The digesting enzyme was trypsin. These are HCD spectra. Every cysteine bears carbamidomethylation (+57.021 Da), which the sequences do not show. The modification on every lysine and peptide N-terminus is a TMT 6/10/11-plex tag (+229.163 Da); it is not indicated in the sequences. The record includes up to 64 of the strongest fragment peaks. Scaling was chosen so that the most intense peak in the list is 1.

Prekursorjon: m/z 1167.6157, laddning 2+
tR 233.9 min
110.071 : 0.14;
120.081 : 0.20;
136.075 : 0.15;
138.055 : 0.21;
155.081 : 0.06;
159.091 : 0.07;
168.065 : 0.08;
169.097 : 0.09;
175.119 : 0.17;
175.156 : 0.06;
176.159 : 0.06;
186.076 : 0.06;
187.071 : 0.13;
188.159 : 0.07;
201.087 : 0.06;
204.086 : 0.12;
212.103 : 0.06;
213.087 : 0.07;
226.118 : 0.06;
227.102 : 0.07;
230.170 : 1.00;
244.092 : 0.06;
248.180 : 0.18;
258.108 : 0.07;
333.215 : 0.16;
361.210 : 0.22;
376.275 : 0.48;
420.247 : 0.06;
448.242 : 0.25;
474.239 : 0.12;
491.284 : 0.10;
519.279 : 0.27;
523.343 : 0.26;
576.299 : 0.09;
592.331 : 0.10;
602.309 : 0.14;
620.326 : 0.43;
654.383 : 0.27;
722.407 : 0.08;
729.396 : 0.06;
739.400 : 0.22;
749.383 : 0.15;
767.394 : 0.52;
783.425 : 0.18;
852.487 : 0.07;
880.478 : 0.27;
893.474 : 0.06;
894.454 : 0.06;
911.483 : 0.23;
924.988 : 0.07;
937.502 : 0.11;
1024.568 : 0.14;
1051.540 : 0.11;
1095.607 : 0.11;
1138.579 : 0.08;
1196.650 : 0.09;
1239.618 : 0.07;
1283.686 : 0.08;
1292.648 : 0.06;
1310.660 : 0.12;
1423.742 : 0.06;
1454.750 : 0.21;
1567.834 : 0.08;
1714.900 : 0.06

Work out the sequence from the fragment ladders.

Precursor: m/z 1167.6157; charge: 2+; neutral mass: 2333.217 Da.

y series | from C-terminus | start H2O + H+ (19.018):
y1 376.275: +357.257 = K(+229.16)
y2 523.343: +147.068 = F
y3 654.383: +131.040 = M
y4 783.425: +129.042 = E
y5 911.483: +128.058 = Q
y6 1024.568: +113.085 = L/I
y7 1095.607: +71.039 = A
y8 1196.650: +101.043 = T
y9 1283.686: +87.036 = S
y11 1454.750: +171.064 = a gap, perhaps G + N
y12 1567.834: +113.084 = L/I
y13 1714.900: +147.066 = F
From the last y ion to the intact peptide (MH+): 619.32 = a gap that this step does not resolve

With a proton (1.007) as the starting point, the b ladder from the N-terminus reads:
b1 361.210: +360.203 = M with the terminal +229.16
b2 448.242: +87.032 = S
b3 519.279: +71.037 = A
b4 620.326: +101.047 = T
b5 767.394: +147.068 = F
b6 880.478: +113.084 = L/I
b7 937.502: +57.024 = G
b8 1051.540: +114.038 = N
b9 1138.579: +87.039 = S
b10 1239.618: +101.039 = T
b11 1310.660: +71.042 = A
b12 1423.742: +113.082 = L/I

The assignment is MSATFIGNSTAIQEMFK, and calculation gives its mass as 2333.217 Da. The masses do not tell L from I, so that choice is not read from the ladders.

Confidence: 99%
Assigned peaks:
- 230.170: cleaved tag
- 767.394: b5
- 376.275: y1
- 620.326: b4
- 880.478: b6
- 519.279: b3
- 654.383: y3
- 523.343: y2
- 448.242: b2
- 911.483: y5
- 739.400: a5
- 361.210: b1
- 1454.750: y11
- 120.081: immonium F
- 783.425: y4
- 333.215: a1
- 749.383: b5-H2O
- 1024.568: y6
- 1310.660: b11
- 1095.607: y7
- 937.502: b7
- 1051.540: b8
- 491.284: a3
- 592.331: a4
- 1196.650: y8
- 1567.834: y12
- 1283.686: y9
- 1138.579: b9
- 852.487: a6
- 258.108: internal QE
- 1239.618: b10
- 1292.648: b11-H2O
- 1423.742: b12
- 894.454: y5-NH3
- 1714.900: y13
- 893.474: y5-H2O
- 420.247: a2